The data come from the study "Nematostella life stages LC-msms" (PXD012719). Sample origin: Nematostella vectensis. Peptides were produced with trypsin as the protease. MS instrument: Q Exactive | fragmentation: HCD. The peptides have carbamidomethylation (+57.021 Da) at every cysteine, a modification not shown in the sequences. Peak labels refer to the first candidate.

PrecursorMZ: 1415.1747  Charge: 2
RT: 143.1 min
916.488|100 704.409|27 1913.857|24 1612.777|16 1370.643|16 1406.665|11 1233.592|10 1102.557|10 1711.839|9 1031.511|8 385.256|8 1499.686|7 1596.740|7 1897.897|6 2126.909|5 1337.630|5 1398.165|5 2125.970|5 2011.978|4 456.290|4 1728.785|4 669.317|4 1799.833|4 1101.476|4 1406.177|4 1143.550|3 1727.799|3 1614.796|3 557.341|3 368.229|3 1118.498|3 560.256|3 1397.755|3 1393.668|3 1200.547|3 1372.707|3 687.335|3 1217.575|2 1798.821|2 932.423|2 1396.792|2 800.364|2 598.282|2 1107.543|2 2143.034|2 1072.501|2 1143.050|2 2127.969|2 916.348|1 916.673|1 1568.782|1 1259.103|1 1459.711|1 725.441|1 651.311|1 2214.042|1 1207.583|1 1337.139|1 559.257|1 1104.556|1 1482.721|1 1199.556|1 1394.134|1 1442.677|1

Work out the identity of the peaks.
{"y3": 385.256, "y4": 456.290, "y5": 557.341, "y6": 704.409, "y8": 916.488, "y9": 1031.511, "y10": 1102.557, "y11": 1233.592, "y12": 1370.643, "y13": 1499.686, "y14": 1612.777, "y15": 1711.839, "y16": 1897.897, "y17": 2011.978, "y18": 2143.034, "y19": 2214.042, "y19²⁺": 1107.543, "y20²⁺": 1143.050, "y21²⁺": 1207.583, "y24²⁺": 1337.139, "b8": 687.335, "b10": 932.423, "b11": 1118.498, "b12": 1217.575, "b14": 1459.711, "b15": 1596.740, "b16": 1727.799, "b17": 1798.821, "b18": 1913.857, "b20": 2125.970, "y3-NH3": 368.229, "b7-H2O": 598.282, "b8-H2O": 669.317, "b9-H2O": 800.364, "b11-NH3": 1101.476, "b12-H2O": 1199.556, "b12-NH3": 1200.547, "b14-NH3": 1442.677, "p-H2O²⁺": 1406.177, "p-NH3²⁺": 1406.665, "y20²⁺ isotope": 1143.550, "b17 isotope": 1799.833}

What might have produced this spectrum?
GVGTTEAAMNWVLEHMADPDFTAPLR - 0.99

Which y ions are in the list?
y3, y4, y5, y6, y8, y9, y10, y11, y12, y13, y14, y15, y16, y17, y18, y19, y20, y21 and y24.

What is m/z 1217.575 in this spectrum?
m/z 1217.575 is b12: the first 12 residues (GVGTTEAAMNWV), charge 1+.

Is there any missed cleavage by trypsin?
It has none.